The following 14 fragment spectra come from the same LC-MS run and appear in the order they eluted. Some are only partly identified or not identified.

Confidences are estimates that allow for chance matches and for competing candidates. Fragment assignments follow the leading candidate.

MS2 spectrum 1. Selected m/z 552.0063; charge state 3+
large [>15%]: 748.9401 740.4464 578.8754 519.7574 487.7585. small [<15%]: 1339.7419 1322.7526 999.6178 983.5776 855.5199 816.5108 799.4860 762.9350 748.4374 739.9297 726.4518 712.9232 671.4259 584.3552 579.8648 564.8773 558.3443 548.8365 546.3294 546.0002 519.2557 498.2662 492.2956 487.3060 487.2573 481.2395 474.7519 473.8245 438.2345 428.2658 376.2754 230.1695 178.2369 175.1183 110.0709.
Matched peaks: y1 +R at 175.1183, y4 +PPE at 498.2662, y5 +K(+229.16) at 855.5199, y5^2+ at 428.2658, y6 +Q at 983.5776, y6^2+ at 492.2956, y7^2+ +I at 548.8365, y8^2+ +A at 584.3552, b2 +K(+229.16)E at 487.3060, b3 +A at 558.3443, b4 +I at 671.4259, b5 +Q at 799.4860, b6^2+ +K(+229.16) at 578.8754, b9^2+ +PPE at 740.4464, y4-17 at 481.2395, precursor-18^3+ at 546.0002, precursor-17^3+ at 546.3294, intact tag at 230.1695
Putative IDs:
  K(+229.16)EAIQK(+229.16)PPER, probability 0.85
  (+229.16)-KEAIQK(+229.16)PPER, probability 0.10
Bonds covered: 6 of 9
Measured neutral mass: 1652.997 Da

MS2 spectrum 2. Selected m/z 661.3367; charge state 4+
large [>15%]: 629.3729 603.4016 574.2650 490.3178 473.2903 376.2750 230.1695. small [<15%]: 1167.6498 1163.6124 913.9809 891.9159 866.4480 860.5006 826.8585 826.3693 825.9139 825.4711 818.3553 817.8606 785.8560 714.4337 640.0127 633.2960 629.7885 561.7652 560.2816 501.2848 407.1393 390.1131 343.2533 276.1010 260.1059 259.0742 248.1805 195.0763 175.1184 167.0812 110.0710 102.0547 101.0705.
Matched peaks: y1 +K(+229.16) at 376.2750, y2 +N at 490.3178, y3 +L at 603.4016, y5 +EQ at 860.5006, b2 +QM(+15.99) at 276.1010, b3 +M at 407.1393, b15^2+ at 891.9159, y2-17 at 473.2903, y4-17 at 714.4337, b2-17 at 259.0742, b3-17 at 390.1131, b14-18^2+ at 826.3693, b14-17^2+ at 826.8585, a1 at 101.0705, int. MQ at 260.1059, imm. E at 102.0547, imm. H at 110.0710, intact tag at 230.1695
Putative IDs:
  QM(+15.99)MQVDEHARPQTTLEQLNK(+229.16), probability 0.85
Bonds covered: 6 of 19
Source protein: Acetyl-CoA acyltransferase 2 (ACAA2, A0ABI7Y556)
Measured neutral mass: 2641.318 Da

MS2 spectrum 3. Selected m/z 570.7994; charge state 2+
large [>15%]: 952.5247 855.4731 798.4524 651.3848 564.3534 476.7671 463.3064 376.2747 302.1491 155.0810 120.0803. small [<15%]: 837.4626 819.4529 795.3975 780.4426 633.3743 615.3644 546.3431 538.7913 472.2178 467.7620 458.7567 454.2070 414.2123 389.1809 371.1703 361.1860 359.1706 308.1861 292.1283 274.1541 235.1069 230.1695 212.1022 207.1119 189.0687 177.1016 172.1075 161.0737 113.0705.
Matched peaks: y1 +K(+229.16) at 376.2747, y2 +S at 463.3064, y3 +T at 564.3534, y4 +S at 651.3848, y5 +F at 798.4524, y6 +G at 855.4731, y7 +P at 952.5247, y7^2+ at 476.7671, b2 +GM at 189.0687, y3-18 at 546.3431, y4-18 at 633.3743, y5-18 at 780.4426, y6-18 at 837.4626, y7-18^2+ at 467.7620, a2 at 161.0737, int. PG at 155.0810, int. FS-28 at 207.1119, int. FS at 235.1069, int. GFS at 292.1283, int. PGF at 302.1491, int. PGFS at 389.1809, imm. F at 120.0803, intact tag at 230.1695
Putative IDs:
  GMPGFSTSK(+229.16), probability 0.99
Bonds covered: 7 of 8
Source protein: Isovaleryl-CoA dehydrogenase, mitochondrial (IVD, A0ABI7Y7Z3)
Measured neutral mass: 1139.584 Da

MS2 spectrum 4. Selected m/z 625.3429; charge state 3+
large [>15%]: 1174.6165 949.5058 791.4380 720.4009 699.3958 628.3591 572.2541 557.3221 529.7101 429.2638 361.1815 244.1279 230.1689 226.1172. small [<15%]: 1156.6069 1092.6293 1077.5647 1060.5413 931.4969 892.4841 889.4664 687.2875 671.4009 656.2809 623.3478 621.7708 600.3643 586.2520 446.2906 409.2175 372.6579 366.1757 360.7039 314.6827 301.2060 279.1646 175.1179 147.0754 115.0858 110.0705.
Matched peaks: none
Putative IDs: not identified
Measured neutral mass: 1873.007 Da

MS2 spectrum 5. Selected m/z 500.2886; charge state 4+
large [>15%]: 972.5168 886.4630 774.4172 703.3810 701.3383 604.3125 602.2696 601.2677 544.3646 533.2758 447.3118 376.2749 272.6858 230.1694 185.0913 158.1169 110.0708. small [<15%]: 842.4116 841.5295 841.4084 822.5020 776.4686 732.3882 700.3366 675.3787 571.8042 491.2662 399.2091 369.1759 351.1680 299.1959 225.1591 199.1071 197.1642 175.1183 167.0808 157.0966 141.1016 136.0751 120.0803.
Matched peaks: y1 +K(+229.16) at 376.2749, y2 +A at 447.3118, y3 +P at 544.3646, y3^2+ at 272.6858, y6 +PSL at 841.5295, b3 +(+229.16)-DST at 533.2758, b4 +A at 604.3125, b5 +V at 703.3810, b6 +A at 774.4172, b8 +PT at 972.5168, int. PS-28 at 157.0966, int. PS-18 at 167.0808, int. PS at 185.0913, int. PT at 199.1071, int. PSPS at 369.1759, intact tag at 230.1694
Putative IDs:
  (+229.16)-DSTAVAPTPSPSLPAK(+229.16) as its M+1 isotope, probability 0.99
Bonds covered: 9 of 15
Source protein: EGF-like domain-containing protein (LRP2, A0ABI8A380)
Measured neutral mass: 1997.125 Da (M+1 peak)

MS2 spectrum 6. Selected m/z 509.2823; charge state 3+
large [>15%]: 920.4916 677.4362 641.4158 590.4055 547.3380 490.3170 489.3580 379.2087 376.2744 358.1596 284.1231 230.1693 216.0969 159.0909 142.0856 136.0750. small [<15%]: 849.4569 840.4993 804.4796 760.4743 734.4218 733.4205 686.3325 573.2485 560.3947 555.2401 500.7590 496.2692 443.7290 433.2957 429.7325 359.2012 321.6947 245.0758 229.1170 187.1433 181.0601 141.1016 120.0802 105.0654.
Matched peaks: y1 +K(+229.16) at 376.2744, y2 +I at 489.3580, y3 +T at 590.4055, y4 +S at 677.4362, y5 +Y at 840.4993, b2 +SQ at 216.0969, b5 +IDE at 573.2485, b6 +L at 686.3325, b5-18 at 555.2401, int. ID at 229.1170, int. DE at 245.0758, int. IDE at 358.1596, imm. Y at 136.0750, intact tag at 230.1693
Putative IDs:
  SQIDELYSTIK(+229.16), probability 0.99
Bonds covered: 7 of 10
Source protein: Long-chain-fatty-acid--CoA ligase (ACSL1, A0ABI7X0R7)
Measured neutral mass: 1524.825 Da

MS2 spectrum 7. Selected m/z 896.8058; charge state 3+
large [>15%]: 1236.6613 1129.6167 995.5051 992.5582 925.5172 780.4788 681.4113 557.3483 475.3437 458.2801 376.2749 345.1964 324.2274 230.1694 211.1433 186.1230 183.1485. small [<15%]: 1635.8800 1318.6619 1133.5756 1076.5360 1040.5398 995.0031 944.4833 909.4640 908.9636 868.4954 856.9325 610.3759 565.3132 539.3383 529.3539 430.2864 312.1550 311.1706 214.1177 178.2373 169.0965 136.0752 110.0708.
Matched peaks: y1 +K(+229.16) at 376.2749, y2 +Y at 539.3383, y3 +A at 610.3759, y4 +A at 681.4113, y5 +V at 780.4788, y7 +PD at 992.5582, y8 +H at 1129.6167, y8^2+ at 565.3132, y14^2+ at 908.9636, y15^2+ +A at 944.4833, y16^2+ +T at 995.0031, y17^2+ +Y at 1076.5360, b2 +NV at 214.1177, b3 +P at 311.1706, y13-17^2+ at 856.9325, a2 at 186.1230, int. PI-28 at 183.1485, int. PI at 211.1433, int. PDV at 312.1550, int. PIL at 324.2274, imm. H at 110.0708, imm. Y at 136.0752, intact tag at 230.1694, y14^2+ 13C at 909.4640, y16^2+ 13C at 995.5051
Putative IDs:
  NVPILYTASQAC(+57.02)LQHPDVAAYK(+229.16), probability 0.99
Bonds covered: 13 of 21
Source protein: Catenin alpha 1 (CTNNA1, A0ABI7ZCV9)
Measured neutral mass: 2687.396 Da

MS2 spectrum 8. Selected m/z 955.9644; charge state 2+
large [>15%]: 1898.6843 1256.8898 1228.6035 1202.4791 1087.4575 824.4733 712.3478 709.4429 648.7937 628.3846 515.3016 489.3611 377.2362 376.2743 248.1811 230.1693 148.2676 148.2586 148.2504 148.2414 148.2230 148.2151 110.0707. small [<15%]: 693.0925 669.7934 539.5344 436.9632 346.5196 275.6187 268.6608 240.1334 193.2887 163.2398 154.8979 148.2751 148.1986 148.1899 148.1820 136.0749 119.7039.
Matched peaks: y1 +K(+229.16) at 376.2743, y2 +L at 489.3611, y4 +GY at 709.4429, y5 +N(+0.98) at 824.4733, b1 +(+229.16)-F at 377.2362, b4 +GYD at 712.3478, b7 +EMD at 1087.4575, b8 +N(+0.98) at 1202.4791, y9-18^2+ at 648.7937, imm. Y at 136.0749, intact tag at 230.1693
Putative IDs:
  (+229.16)-FGYDEMDN(+0.98)GYLK(+229.16), probability 0.90
Bonds covered: 6 of 11
Source protein: Acyl-coenzyme A oxidase (ACOX1, A0ABI8AGI4)
Measured neutral mass: 1909.914 Da

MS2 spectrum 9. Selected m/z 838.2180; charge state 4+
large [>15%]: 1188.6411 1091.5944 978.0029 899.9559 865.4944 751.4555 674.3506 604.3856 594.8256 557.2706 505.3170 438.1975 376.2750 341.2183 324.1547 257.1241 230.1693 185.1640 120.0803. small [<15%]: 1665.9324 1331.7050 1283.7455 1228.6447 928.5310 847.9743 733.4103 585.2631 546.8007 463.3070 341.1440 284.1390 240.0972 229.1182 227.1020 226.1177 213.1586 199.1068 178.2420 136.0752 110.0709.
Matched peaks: y1 +K(+229.16) at 376.2750, y2 +E at 505.3170, y3 +V at 604.3856, y4 +F at 751.4555, y5 +N at 865.4944, y7 +PE at 1091.5944, y8 +P at 1188.6411, y8^2+ at 594.8256, b2 +LV at 213.1586, b3 +Q at 341.2183, a2 at 185.1640, int. PE-28 at 199.1068, int. QP at 226.1177, int. PE at 227.1020, int. VE at 229.1182, int. QQ at 257.1241, int. PPE at 324.1547, int. PEN at 341.1440, int. PPEN at 438.1975, int. PPENF at 585.2631, imm. F at 120.0803, intact tag at 230.1693
Putative IDs:
  LVQQPQNASTFINRPALGILPPENFVEK(+229.16), probability 0.90
Bonds covered: 9 of 27
Source protein: 4-aminobutyrate aminotransferase, mitochondrial (ABAT, A0ABI7WPM3)
Measured neutral mass: 3348.843 Da

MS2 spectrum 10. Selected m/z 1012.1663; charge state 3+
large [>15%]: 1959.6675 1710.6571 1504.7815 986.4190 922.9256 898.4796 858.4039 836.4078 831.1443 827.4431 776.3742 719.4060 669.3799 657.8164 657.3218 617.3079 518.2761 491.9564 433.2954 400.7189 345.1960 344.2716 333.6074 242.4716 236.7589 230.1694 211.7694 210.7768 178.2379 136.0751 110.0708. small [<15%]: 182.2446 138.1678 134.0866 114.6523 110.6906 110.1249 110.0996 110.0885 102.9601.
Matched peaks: y2 +GK(+229.16) at 433.2954, y5 +QC(+57.02)D at 836.4078, b1 +(+229.16)-N(+0.98) at 345.1960, b4 +ASN at 617.3079, b6 +PL at 827.4431, b7 +A at 898.4796, b8^2+ +H at 518.2761, b10^2+ +YD at 657.3218, b14^2+ at 858.4039, b15^2+ +E at 922.9256, imm. H at 110.0708, imm. Y at 136.0751, intact tag at 230.1694
Putative IDs:
  (+229.16)-N(+0.98)ASNPLAHYDTTAEEILQQC(+57.02)DGK(+229.16), probability 0.85
Bonds covered: 10 of 22
Source protein: Cystathionine beta-synthase (CBS, A0ABI7ZK01)
Measured neutral mass: 3033.477 Da

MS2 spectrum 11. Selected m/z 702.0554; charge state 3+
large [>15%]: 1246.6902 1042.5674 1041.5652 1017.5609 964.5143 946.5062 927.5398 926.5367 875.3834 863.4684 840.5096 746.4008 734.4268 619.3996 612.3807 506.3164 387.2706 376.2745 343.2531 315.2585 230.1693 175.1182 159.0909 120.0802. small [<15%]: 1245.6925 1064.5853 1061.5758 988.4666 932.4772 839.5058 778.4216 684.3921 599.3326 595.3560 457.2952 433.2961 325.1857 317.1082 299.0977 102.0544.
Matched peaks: y1 +R at 175.1182, y5 at 612.3807, y7 +NI at 839.5058, y8 +S at 926.5367, y9 +N(+0.98) at 1041.5652, b1 +(+229.16)-L at 343.2531, b2 +Y at 506.3164, b3 +I at 619.3996, b4 +D at 734.4268, b5 +E at 863.4684, b6 +T at 964.5143, y5-17 at 595.3560, b6-18 at 946.5062, a1 at 315.2585, int. N(+0.98)SN-18 at 299.0977, int. N(+0.98)SN at 317.1082, int. NIP at 325.1857, imm. E at 102.0544, intact tag at 230.1693, y8 13C at 927.5398
Putative IDs:
  (+229.16)-LYIDETVN(+0.98)SNIPINLR, probability 0.99
Bonds covered: 11 of 15
Source protein: Fibrinogen beta chain (FGB, A0ABI7Z0Z5)
Measured neutral mass: 2103.144 Da

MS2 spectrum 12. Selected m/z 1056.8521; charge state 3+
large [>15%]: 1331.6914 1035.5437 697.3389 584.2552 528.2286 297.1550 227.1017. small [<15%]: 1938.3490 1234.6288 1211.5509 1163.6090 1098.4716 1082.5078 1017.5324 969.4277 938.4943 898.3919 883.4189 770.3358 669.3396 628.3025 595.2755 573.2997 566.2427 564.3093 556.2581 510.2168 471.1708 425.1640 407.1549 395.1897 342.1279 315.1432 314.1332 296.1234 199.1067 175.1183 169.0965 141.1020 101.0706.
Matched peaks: y1 +R at 175.1183, y4 +FLE at 564.3093, y8 at 938.4943, y9 +P at 1035.5437, y10 +Q at 1163.6090, y11 +A at 1234.6288, y12 +P at 1331.6914, b5 at 584.2552, b6 +I at 697.3389, b7 +W at 883.4189, b9 +QA at 1082.5078, b10 +E at 1211.5509, y9-18 at 1017.5324, y10-18^2+ at 573.2997, b5-18 at 566.2427, a5 at 556.2581, a6 at 669.3396, int. PA-28 at 141.1020, int. PA at 169.0965, int. PT at 199.1067, int. PE at 227.1017, int. PES-18 at 296.1234, int. PAQ at 297.1550, int. PES at 314.1332, int. WQ at 315.1432, int. PED at 342.1279, int. PEDE at 471.1708, int. PESVD at 528.2286, int. PEDEIW at 770.3358, imm. Q at 101.0706
Putative IDs:
  IPEDEIWQAEPESVDVPAQPTTATFLER, probability 0.90
Bonds covered: 12 of 27
Source protein: Amine oxidase (MAOB, A0ABI7VS46)
Measured neutral mass: 3167.534 Da

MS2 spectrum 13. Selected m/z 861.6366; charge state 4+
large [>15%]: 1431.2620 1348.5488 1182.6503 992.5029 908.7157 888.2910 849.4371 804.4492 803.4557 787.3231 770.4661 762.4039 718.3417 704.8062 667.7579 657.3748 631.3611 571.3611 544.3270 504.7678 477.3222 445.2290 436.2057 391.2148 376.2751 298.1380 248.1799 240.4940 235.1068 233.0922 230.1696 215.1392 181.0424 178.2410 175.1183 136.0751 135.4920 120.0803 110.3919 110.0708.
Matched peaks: y1 +R at 175.1183, y3 +TC(+57.02) at 436.2057, y11 at 1348.5488, b3 +(+229.16)-VSQ at 544.3270, b4 +S at 631.3611, b5 +M at 762.4039, b6 +S at 849.4371, imm. H at 110.0708, imm. F at 120.0803, imm. Y at 136.0751, intact tag at 230.1696
Putative IDs:
  (+229.16)-VSQSMSMGSDFDVFAYITNNTSEEHTC(+57.02)R as its M+1 isotope, probability 0.90
Bonds covered: 7 of 27
Source protein: Protein-glutamine gamma-glutamyltransferase 2 (TGM2, A0ABI7XYT1)
Measured neutral mass: 3442.517 Da (M+1 peak)

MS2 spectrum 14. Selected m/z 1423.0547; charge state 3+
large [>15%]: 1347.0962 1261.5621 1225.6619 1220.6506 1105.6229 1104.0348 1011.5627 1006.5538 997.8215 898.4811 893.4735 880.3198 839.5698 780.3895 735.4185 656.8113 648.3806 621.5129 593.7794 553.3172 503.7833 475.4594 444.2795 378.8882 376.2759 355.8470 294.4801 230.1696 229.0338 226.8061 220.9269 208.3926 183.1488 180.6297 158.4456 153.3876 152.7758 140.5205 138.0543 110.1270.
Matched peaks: y1 +K(+229.16) at 376.2759, y4 +GSQ at 648.3806, y5 +S at 735.4185, y6 +Y at 898.4811, y7 +L at 1011.5627, y9 +DV at 1225.6619, b4 at 780.3895, b5 +L at 893.4735, b6 +L at 1006.5538, b7 +V at 1105.6229, b8 +D at 1220.6506, intact tag at 230.1696
Putative IDs:
  (+229.16)-YNC(+57.02)LLLVDSVASLC(+57.02)GTPIYMDQQGIDVLYSGSQK(+229.16) as its M+1 isotope, probability 0.85
Bonds covered: 11 of 33
Source protein: Alanine--glyoxylate aminotransferase (AGXT, P41689)
Measured neutral mass: 4266.142 Da (M+1 peak)

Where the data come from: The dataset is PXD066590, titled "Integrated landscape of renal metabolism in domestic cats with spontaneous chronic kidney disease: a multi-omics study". This sample is of Felis catus origin. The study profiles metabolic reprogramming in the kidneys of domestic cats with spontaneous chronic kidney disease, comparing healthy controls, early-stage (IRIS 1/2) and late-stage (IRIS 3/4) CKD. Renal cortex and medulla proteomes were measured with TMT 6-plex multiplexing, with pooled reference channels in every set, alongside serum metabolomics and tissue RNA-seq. Conditions of this sample: material: kidney cortex. Proteins were subjected to digestion with trypsin. The peptides were measured on Orbitrap Fusion Lumos.